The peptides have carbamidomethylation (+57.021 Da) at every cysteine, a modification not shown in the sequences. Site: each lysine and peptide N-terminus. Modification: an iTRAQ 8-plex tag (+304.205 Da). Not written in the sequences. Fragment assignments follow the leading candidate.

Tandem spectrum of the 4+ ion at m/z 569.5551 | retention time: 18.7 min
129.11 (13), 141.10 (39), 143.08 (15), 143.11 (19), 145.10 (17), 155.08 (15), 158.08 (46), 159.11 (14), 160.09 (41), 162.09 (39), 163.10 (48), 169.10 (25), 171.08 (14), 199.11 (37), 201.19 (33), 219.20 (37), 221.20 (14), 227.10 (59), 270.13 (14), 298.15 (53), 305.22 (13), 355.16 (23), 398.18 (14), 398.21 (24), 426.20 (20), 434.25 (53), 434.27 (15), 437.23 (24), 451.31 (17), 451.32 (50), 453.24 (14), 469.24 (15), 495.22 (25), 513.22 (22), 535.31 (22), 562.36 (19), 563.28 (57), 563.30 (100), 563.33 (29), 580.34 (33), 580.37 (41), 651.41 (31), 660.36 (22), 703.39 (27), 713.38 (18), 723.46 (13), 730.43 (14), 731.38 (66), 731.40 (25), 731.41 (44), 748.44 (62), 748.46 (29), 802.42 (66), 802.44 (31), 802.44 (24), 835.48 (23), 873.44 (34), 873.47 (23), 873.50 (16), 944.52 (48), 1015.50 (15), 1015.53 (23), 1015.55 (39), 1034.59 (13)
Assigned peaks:
  355.16 PEAG internal
  426.20 PEAGA internal
  434.25 b1
  451.32 y1
  535.31 a2
  562.36 y2-H2O
  563.30 b2
  563.33 y2-NH3
  580.37 y2
  651.41 y3
  660.36 b3
  713.38 b4-H2O
  730.43 y4-H2O
  731.38 b4
  748.46 y4
  802.42 b5
  835.48 y5
  873.47 b6
  944.52 b7
  1015.53 b8
  1034.59 y8
Proposed sequence: EEPAAAAAPEAGASPAEK (almost certain)
PTMs: only the fixed ones; Formula: C84[13C]14H159N25[15N]2O34; Calculated monoisotopic mass: 2274.1953 Da; Error: -1.8 ppm; Explained intensity: 38%; Backbone bonds with an ion: 14 of 17; Organism: Felis catus; Residues the ladder does not order: P9-E10, A11-A13

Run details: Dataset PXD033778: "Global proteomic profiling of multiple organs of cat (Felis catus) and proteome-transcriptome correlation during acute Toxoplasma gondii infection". The sample is from Felis catus. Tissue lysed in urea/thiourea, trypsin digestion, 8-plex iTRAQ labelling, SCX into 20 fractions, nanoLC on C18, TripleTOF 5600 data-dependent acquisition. Recorded for this sample: time: 7 days post-infection. Enzyme: trypsin. The data come from TripleTOF 5600.